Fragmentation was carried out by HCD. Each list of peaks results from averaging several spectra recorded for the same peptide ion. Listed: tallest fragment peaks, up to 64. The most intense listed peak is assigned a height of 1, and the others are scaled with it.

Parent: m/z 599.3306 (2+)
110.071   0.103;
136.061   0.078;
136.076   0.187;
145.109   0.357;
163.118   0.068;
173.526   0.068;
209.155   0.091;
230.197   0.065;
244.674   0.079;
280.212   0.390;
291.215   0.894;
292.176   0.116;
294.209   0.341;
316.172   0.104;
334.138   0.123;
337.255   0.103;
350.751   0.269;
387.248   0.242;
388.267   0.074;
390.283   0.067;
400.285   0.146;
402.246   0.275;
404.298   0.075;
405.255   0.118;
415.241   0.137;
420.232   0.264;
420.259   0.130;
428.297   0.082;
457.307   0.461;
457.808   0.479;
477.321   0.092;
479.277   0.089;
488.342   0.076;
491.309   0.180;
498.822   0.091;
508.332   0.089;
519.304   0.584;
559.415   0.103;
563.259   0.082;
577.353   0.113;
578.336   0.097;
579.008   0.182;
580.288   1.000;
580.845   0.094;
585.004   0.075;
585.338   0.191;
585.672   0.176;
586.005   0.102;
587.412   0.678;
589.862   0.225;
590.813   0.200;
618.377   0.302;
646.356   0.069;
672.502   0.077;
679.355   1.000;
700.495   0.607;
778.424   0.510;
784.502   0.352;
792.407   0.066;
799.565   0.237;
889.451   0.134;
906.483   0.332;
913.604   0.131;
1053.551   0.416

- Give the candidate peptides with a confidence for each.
  (itraq4)-FQVVC(cam)EK(itraq4) [firm, 99%]

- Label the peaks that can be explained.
  145.109 (intact tag), 291.215 (y1), 292.176 (b1), 402.246 (y2-H2O), 420.232 (b2), 420.259 (y2), 491.309 (a3), 519.304 (b3), 563.259 (y3-NH3), 580.288 (y3), 590.813 (precursor-NH3++), 618.377 (b4), 679.355 (y4), 889.451 (b6-H2O), 906.483 (y6)